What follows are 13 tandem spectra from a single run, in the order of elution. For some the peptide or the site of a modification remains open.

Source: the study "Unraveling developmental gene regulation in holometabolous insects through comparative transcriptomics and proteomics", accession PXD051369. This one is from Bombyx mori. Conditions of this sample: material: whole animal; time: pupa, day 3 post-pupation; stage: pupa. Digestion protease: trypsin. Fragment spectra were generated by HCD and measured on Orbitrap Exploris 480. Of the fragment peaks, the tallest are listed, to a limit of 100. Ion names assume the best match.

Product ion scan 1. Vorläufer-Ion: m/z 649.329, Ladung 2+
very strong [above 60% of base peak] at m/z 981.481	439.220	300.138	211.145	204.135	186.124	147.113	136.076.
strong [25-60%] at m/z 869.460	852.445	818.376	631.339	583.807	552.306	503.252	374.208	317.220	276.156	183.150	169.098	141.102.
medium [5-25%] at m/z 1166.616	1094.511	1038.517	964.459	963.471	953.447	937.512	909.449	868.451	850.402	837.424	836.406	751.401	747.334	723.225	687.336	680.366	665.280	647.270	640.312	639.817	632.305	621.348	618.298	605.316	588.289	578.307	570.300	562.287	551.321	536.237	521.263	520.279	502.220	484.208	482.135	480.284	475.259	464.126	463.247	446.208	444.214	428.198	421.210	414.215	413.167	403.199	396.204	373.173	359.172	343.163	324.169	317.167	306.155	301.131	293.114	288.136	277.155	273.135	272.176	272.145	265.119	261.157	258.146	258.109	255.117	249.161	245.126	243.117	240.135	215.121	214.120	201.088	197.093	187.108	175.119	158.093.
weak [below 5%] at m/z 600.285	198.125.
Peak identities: 186.124 -> y2-H2O, 204.135 -> y2, 981.481 -> y9, 300.138 -> b2-NH3, 147.113 -> y1, 136.076 -> immonium Y, 317.220 -> y3, 852.445 -> y8, 818.376 -> b7, 583.807 -> y10 2+, 446.208 -> b3, 480.284 -> y4, 301.131 -> b5-NH3 2+, 963.471 -> y9-H2O, 428.198 -> b3-H2O, 551.321 -> y5, 751.401 -> y7, 640.312 -> precursor-H2O 2+, 747.334 -> b6, 317.167 -> b2, 680.366 -> y6, 618.298 -> b5, 964.459 -> y9-NH3, 1166.616 -> y10, 187.108 -> y2-NH3, 373.173 -> TAEA internal, 1094.511 -> b9, 600.285 -> b5-H2O
Assignment: MK(+57.02)ETAEAYLGK (75%)

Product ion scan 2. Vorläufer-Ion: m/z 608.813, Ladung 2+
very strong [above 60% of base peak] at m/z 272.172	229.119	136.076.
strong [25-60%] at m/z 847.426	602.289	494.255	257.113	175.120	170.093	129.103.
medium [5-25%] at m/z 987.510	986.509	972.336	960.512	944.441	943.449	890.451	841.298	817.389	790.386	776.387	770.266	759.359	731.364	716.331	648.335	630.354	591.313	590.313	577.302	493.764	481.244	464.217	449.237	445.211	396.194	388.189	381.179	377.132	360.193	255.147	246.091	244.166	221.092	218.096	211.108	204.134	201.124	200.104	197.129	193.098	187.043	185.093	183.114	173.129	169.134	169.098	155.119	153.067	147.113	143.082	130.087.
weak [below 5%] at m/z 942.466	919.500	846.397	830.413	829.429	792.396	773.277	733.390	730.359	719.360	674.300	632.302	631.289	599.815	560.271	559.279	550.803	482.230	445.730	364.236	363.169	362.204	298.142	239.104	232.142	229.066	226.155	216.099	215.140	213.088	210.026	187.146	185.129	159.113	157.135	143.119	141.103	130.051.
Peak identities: 229.119 -> a2, 257.113 -> b2, 129.103 -> y1-H2O, 847.426 -> y9, 147.113 -> y1, 648.335 -> y7, 130.087 -> y1-NH3, 449.237 -> y5, 960.512 -> y10, 776.387 -> y8, 759.359 -> y8-NH3, 204.134 -> y2, 560.271 -> y6-NH3, 130.051 -> a1, 362.204 -> y4, 216.099 -> GTG internal, 559.279 -> y6-H2O, 239.104 -> b2-H2O
Assignment: (+42.01)-DVIAQAQSGTGK (80%)

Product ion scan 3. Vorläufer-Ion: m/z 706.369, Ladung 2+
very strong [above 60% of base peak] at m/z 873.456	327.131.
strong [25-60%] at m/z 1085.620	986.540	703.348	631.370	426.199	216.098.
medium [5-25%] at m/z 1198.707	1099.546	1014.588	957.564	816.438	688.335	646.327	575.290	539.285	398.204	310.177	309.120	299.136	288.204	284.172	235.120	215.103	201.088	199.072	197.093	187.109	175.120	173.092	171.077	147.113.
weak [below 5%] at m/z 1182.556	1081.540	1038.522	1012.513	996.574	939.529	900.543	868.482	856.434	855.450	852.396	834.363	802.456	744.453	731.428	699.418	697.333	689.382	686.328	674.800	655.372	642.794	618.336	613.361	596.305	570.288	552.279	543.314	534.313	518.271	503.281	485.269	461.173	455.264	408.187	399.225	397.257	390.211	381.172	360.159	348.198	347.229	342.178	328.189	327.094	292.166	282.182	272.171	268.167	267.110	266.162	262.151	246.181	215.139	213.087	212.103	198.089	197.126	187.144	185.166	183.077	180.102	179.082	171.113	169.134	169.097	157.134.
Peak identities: 327.131 -> b3, 873.456 -> y9, 986.540 -> y10, 703.348 -> y7, 426.199 -> b4, 1085.620 -> y11, 216.098 -> QS internal, 175.120 -> y1, 816.438 -> y8, 398.204 -> a4, 309.120 -> b3-H2O, 575.290 -> y5, 646.327 -> y6, 299.136 -> a3, 199.072 -> b2, 539.285 -> b5, 171.077 -> a2, 596.305 -> b6, 856.434 -> y9-NH3, 198.089 -> QS-H2O internal, 408.187 -> b4-H2O, 686.328 -> y7-NH3, 262.151 -> y2, 543.314 -> y11 2+, 171.113 -> IG internal, 390.211 -> y3, 855.450 -> y9-H2O, 518.271 -> y4
Assignment: (+26.02)-DGQVIGIGAGQQSR (85%)
Monoisotopic mass: 1410.7215 Da | Backbone bonds with an ion: 12 of 13 | Protein: Bifunctional purine biosynthesis protein ATIC (A0A8R2HNV9)

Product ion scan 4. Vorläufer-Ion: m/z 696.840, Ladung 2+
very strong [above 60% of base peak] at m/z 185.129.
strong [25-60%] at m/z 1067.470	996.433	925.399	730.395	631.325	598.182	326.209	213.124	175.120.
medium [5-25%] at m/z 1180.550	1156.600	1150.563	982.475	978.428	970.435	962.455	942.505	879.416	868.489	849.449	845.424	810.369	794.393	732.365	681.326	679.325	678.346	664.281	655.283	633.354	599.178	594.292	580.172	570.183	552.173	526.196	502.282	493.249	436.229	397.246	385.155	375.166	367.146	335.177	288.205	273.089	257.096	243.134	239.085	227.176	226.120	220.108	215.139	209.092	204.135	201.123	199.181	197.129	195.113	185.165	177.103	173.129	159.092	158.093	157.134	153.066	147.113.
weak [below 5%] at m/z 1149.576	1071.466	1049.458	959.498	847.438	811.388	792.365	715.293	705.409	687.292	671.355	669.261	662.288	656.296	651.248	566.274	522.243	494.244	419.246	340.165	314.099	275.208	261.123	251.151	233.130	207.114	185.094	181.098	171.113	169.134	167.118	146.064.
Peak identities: 185.129 -> a2, 213.124 -> b2, 1067.470 -> y11, 996.433 -> y10, 925.399 -> y9, 326.209 -> b3, 147.113 -> y1, 810.369 -> y8, 681.326 -> y7, 1180.550 -> y12, 204.135 -> y2, 493.249 -> y5, 594.292 -> y6, 335.177 -> y3, 397.246 -> b4, 436.229 -> y4, 195.113 -> b2-H2O, 978.428 -> y10-H2O, 792.365 -> y8-H2O, 1049.458 -> y11-H2O
Assignment: (+42.01)-GILAADESTGTMGK (85%)
Monoisotopic mass: 1391.6602 Da | Backbone bonds with an ion: 12 of 13

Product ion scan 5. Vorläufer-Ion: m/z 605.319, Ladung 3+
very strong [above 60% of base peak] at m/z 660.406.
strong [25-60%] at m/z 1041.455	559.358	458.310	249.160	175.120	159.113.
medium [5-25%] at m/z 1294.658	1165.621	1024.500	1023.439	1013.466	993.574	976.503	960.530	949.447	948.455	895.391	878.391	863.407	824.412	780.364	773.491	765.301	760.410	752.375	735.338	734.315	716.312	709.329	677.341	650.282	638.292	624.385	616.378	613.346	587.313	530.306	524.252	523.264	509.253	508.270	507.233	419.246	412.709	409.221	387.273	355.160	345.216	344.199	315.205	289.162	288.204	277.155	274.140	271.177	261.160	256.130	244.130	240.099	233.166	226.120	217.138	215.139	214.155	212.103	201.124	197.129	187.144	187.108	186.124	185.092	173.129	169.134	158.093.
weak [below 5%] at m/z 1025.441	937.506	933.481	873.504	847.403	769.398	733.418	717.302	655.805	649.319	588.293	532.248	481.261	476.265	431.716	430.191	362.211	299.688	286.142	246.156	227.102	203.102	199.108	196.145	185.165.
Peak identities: 660.406 -> y6, 559.358 -> y5, 175.120 -> y1, 458.310 -> y4, 249.160 -> a2, 1041.455 -> b9, 773.491 -> y7, 878.391 -> b8, 256.130 -> TTA-H2O internal, 387.273 -> y3, 274.140 -> TTA internal, 271.177 -> y2-NH3, 993.574 -> y9, 1165.621 -> y11, 288.204 -> y2, 277.155 -> b2, 1013.466 -> a9, 1023.439 -> b9-H2O, 158.093 -> y1-NH3, 1294.658 -> y12, 769.398 -> y14 2+, 430.191 -> DKEG internal, 649.319 -> b5
Assignment: LYDKEGN(+0.98)GYITTAVLR (98%)
Monoisotopic mass: 1812.9258 Da | Backbone bonds with an ion: 12 of 15 | Protein: Troponin C type IIIa-like protein (778498, Q09IV5)

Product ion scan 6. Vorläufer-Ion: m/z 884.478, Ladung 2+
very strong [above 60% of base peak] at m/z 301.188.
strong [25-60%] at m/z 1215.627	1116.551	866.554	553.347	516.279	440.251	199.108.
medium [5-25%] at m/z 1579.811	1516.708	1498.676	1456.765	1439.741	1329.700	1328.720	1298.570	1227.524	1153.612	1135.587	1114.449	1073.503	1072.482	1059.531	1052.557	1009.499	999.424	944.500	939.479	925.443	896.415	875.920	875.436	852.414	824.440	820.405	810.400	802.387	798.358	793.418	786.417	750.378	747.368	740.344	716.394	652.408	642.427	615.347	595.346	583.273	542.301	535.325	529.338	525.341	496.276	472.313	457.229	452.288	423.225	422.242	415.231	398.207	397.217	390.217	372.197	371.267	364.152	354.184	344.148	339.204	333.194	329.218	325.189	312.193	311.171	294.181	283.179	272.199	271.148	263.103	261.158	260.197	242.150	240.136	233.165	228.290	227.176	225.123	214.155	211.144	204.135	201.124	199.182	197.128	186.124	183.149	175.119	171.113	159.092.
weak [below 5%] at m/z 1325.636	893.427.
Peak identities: no ion series assigned
Assignment: no confident match

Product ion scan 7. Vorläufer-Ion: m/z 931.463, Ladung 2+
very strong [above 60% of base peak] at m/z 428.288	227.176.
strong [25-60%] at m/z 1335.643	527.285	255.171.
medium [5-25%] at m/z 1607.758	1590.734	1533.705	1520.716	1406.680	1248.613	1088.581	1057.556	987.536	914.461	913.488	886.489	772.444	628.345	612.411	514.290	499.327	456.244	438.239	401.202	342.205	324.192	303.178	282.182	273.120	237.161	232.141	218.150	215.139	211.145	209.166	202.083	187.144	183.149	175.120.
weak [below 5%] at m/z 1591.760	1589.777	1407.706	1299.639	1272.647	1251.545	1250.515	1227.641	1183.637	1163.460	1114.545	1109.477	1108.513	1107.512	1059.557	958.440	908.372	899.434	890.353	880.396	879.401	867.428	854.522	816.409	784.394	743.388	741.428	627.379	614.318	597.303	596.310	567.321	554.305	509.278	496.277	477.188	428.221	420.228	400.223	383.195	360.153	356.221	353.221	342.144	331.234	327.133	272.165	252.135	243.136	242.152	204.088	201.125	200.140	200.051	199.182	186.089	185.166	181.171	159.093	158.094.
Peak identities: 428.288 -> y4, 227.176 -> a2, 1335.643 -> y12, 527.285 -> b5, 255.171 -> b2, 218.150 -> y2, 1607.758 -> y15, 499.327 -> y5, 1088.581 -> y10, 1248.613 -> y11, 273.120 -> SNA internal, 987.536 -> y9, 886.489 -> y8, 202.083 -> SN internal, 324.192 -> b3-H2O, 282.182 -> LAP internal, 237.161 -> b2-H2O, 438.239 -> b4-H2O, 1406.680 -> y13, 342.205 -> b3, 772.444 -> y7, 612.411 -> y6, 211.145 -> PL internal, 1520.716 -> y14, 183.149 -> PL-CO internal, 1590.734 -> y15-NH3, 456.244 -> b4, 1250.515 -> b11, 614.318 -> b6, 331.234 -> y3, 200.140 -> y2-H2O, 360.153 -> SNAS internal, 509.278 -> b5-H2O, 596.310 -> b6-H2O, 353.221 -> APLA internal, 158.094 -> NA-CO internal, 201.125 -> y2-NH3, 186.089 -> NA internal, 958.440 -> b9-H2O
Assignment: (+42.01)-VISNASC(+57.02)TTNC(+57.02)LAPLAK (75%)

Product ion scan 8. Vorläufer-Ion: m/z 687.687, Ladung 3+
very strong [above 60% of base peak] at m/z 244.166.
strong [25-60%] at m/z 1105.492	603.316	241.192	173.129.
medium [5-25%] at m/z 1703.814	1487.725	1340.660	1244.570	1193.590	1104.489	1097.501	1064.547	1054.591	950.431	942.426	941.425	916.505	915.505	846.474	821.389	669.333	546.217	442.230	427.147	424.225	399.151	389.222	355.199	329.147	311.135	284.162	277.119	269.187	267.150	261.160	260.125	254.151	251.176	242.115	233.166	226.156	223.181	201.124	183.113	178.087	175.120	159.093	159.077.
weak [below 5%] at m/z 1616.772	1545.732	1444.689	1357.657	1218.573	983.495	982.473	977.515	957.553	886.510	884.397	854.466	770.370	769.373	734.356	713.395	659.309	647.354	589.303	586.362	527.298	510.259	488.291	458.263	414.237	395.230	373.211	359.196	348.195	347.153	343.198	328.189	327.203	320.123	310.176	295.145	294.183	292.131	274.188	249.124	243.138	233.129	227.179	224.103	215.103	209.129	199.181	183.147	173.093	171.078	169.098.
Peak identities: 244.166 -> y2, 173.129 -> a2, 603.316 -> PYKVD internal, 201.124 -> b2, 846.474 -> y7, 183.113 -> b2-H2O, 226.156 -> y2-H2O, 1064.547 -> y9, 1340.660 -> y11, 242.115 -> SAT-H2O internal, 254.151 -> b3-H2O, 1487.725 -> y12, 389.222 -> PYK internal, 1193.590 -> y10, 442.230 -> b5-H2O, 260.125 -> SAT internal, 355.199 -> b4-H2O, 977.515 -> y8, 458.263 -> y4, 359.196 -> y3, 343.198 -> KVD internal, 586.362 -> y5, 348.195 -> SIF internal, 488.291 -> PYKV internal, 373.211 -> b4
Assignment: ISATSIFFESMPYKVDPK as its M+1 isotope (99%)
Monoisotopic mass: 2059.0336 Da | Backbone bonds with an ion: 12 of 17 | Protein: Serine hydroxymethyltransferase (692975, Q2F5L3)

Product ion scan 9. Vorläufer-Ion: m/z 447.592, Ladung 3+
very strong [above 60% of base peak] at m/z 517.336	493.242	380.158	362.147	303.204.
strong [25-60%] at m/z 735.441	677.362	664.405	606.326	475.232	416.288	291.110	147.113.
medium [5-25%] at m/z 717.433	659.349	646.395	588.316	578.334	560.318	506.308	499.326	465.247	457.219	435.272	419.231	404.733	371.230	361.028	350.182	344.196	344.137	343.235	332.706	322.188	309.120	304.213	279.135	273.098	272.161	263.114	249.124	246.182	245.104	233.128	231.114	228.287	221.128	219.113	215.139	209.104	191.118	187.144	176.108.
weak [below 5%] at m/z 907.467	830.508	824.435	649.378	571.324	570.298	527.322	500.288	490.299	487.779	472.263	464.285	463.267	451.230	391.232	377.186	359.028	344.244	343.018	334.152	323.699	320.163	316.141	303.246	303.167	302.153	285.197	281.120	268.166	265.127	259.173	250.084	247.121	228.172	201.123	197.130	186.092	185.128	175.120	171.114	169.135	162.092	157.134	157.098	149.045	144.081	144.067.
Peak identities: 380.158 -> b3, 493.242 -> b4, 517.336 -> y5, 362.147 -> b3-H2O, 303.204 -> y3, 664.405 -> y6, 416.288 -> y4, 606.326 -> b5, 147.113 -> y1, 475.232 -> b4-H2O, 291.110 -> b2-H2O, 735.441 -> y7, 677.362 -> b6, 272.161 -> TLG internal, 309.120 -> b2, 187.144 -> TL-CO internal, 588.316 -> b5-H2O, 646.395 -> y6-H2O, 246.182 -> y2, 191.118 -> AF-CO internal, 249.124 -> FT internal, 209.104 -> HA internal, 215.139 -> TL internal, 322.188 -> HAL internal, 717.433 -> y7-H2O, 465.247 -> a4, 221.128 -> FT-CO internal, 659.349 -> b6-H2O, 435.272 -> HALL internal, 219.113 -> AF internal, 419.231 -> FTLG internal, 578.334 -> a5, 231.114 -> FT-H2O internal, 371.230 -> TLGV internal, 499.326 -> y5-H2O, 332.706 -> y6 2+, 302.153 -> AFT-H2O internal, 157.134 -> AL-CO internal, 320.163 -> AFT internal, 197.130 -> TL-H2O internal, 185.128 -> AL internal, 259.173 -> y5 2+, 171.114 -> LG internal, 824.435 -> b7, 907.467 -> b8-H2O, 157.098 -> GV internal, 144.067 -> a1, 323.699 -> y6-H2O 2+, 228.172 -> y2-H2O
Assignment: (+42.01)-EHALLAFTLGVK (85%)
Monoisotopic mass: 1339.7500 Da | Backbone bonds with an ion: 10 of 11

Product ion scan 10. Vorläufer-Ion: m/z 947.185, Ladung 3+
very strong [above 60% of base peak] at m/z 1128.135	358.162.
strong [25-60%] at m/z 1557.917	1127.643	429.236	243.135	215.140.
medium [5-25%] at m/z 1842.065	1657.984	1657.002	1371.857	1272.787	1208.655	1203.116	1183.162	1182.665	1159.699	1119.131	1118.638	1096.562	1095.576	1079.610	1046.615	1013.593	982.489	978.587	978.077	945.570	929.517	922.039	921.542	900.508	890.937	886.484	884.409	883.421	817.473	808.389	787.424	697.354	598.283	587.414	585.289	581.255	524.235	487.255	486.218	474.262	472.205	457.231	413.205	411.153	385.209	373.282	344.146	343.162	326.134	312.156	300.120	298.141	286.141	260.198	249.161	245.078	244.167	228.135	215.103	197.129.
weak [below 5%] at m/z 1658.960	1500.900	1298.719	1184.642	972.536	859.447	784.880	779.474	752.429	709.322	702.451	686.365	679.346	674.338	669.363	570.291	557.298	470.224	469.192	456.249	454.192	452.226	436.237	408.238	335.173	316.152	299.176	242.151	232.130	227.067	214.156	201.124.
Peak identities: 358.162 -> b3, 1128.135 -> y21 2+ isotope, 1127.643 -> y21 2+, 243.135 -> b2, 215.140 -> a2, 429.236 -> a4, 1557.917 -> y14, 457.231 -> b4, 598.283 -> PSDLGQ internal, 1046.615 -> y9, 300.120 -> PSD internal, 1159.699 -> y10, 215.103 -> DV internal, 1183.162 -> y22-NH3 2+, 1272.787 -> y11, 343.162 -> DVQ internal, 245.078 -> ED internal, 228.135 -> VQ internal, 472.205 -> EDVQ internal, 260.198 -> y2, 585.289 -> b5, 922.039 -> y17 2+ isotope, 1657.002 -> y15, 344.146 -> EDV internal, 1371.857 -> y12, 1119.131 -> y21-NH3 2+, 413.205 -> PSDL internal, 373.282 -> y3, 945.570 -> y8, 587.414 -> y5, 921.542 -> y17 2+, 978.587 -> y18 2+ isotope, 817.473 -> y7, 1182.665 -> y22-H2O 2+, 385.209 -> VGEV internal, 298.141 -> SDL-H2O internal, 1842.065 -> y17, 326.134 -> EDV-H2O internal, 286.141 -> DLG internal, 978.077 -> y18 2+, 1118.638 -> y21-H2O 2+, 884.409 -> b8, 702.451 -> y6, 299.176 -> LGQ internal, 227.067 -> ED-H2O internal, 1500.900 -> y13, 557.298 -> a5, 1298.719 -> y24 2+, 779.474 -> y14 2+, 316.152 -> SDL internal, 470.224 -> PSDLG internal
Assignment: IEDVQPSDLGQVGEVIITKDDTLLLK as its M+1 isotope (99%)
Monoisotopic mass: 2837.5274 Da | Backbone bonds with an ion: 19 of 25 | Protein: Heat shock protein 60 (101741707, A0A8R2AFV9)

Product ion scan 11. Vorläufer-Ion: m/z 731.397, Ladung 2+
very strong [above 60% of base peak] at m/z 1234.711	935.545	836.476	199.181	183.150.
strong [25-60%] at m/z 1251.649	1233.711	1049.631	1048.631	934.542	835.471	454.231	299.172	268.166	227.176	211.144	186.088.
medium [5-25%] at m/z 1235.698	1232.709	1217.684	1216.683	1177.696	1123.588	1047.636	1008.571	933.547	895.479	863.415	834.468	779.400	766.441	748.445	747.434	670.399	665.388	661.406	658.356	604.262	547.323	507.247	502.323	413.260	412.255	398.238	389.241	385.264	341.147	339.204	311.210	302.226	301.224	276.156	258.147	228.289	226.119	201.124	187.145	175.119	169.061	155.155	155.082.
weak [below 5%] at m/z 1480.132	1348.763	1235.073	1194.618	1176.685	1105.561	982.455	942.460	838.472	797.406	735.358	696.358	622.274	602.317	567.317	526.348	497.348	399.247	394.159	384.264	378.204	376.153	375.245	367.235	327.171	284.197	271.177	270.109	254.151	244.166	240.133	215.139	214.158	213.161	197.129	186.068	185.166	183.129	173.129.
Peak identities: 183.150 -> a2, 211.144 -> b2, 268.166 -> b3, 1251.649 -> y11, 454.231 -> b5, 895.479 -> y7, 1123.588 -> y9, 389.241 -> y3, 766.441 -> y6, 502.323 -> y4, 1008.571 -> y8, 311.210 -> a4, 665.388 -> y5, 276.156 -> y2, 339.204 -> b4, 779.400 -> b8-H2O, 258.147 -> y2-H2O, 507.247 -> IETY internal, 1194.618 -> y10, 696.358 -> b7, 797.406 -> b8, 378.204 -> TYL internal, 942.460 -> b9-H2O, 376.153 -> ETY-H2O internal, 394.159 -> ETY internal, 567.317 -> b6
Assignment: (+26.02)-LAGADIETYLLEK (85%)
Monoisotopic mass: 1460.7763 Da | Backbone bonds with an ion: 10 of 12

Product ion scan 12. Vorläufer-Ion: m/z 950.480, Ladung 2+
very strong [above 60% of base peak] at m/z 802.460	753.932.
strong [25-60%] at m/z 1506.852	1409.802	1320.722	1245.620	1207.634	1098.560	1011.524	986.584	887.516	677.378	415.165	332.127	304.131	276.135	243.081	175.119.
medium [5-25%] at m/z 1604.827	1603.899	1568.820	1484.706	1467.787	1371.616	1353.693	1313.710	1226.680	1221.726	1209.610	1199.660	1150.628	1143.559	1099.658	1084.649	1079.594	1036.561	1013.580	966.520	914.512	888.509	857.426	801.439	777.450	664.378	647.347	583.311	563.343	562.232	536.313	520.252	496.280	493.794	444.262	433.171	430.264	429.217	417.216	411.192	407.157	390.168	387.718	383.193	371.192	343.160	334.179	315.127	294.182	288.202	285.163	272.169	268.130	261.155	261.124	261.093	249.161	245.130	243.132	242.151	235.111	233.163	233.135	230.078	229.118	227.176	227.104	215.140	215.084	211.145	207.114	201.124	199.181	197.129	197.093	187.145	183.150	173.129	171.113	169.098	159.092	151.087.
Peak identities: 1207.634 -> y11, 415.165 -> b4-H2O, 304.131 -> a3, 332.127 -> b3, 243.081 -> b2-H2O, 1320.722 -> y12, 562.232 -> b5-H2O, 261.093 -> b2, 371.192 -> IQE internal, 268.130 -> b3-CH4SO, 197.093 -> b2-CH4SO, 664.378 -> y5, 1467.787 -> y13, 433.171 -> b4, 1150.628 -> y10, 1568.820 -> y14, 294.182 -> y2, 1036.561 -> y9, 777.450 -> y6, 647.347 -> y5-NH3, 536.313 -> y4
Assignment: (+26.02)-M(+15.99)SATFIGNSTAIQEIFK (45%); (+26.02)-M(+15.99)SATFIGNSTAIQELFK (45%)

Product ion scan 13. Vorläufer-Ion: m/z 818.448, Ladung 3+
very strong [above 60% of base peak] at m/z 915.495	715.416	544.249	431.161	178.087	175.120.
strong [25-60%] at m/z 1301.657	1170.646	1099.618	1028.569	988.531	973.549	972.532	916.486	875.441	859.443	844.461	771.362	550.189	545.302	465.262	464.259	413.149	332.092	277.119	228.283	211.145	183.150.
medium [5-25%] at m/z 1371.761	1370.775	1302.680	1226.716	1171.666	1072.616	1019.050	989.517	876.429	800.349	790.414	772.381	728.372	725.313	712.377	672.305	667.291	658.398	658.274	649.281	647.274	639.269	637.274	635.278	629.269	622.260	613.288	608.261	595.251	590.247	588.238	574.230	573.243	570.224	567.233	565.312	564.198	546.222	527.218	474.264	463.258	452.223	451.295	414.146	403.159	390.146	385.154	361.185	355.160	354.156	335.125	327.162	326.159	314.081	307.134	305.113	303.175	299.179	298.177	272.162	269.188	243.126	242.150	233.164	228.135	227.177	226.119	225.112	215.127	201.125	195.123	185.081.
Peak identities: 915.495 -> y9, 431.161 -> b4, 544.249 -> b5, 175.120 -> y1, 715.416 -> y7, 844.461 -> y8, 413.149 -> b4-H2O, 332.092 -> b3, 1099.618 -> y11, 1028.569 -> y10, 771.362 -> b7, 545.302 -> y5, 1170.646 -> y12, 314.081 -> b3-H2O, 672.305 -> b6, 474.264 -> y4, 361.185 -> y3, 242.150 -> GLA internal, 658.398 -> y6, 272.162 -> SLA internal, 527.218 -> b5-NH3, 1370.775 -> y14
Assignment: M(+15.99)N(-17.03)SVLQVVGGVSLAALAEGLALADR (40%)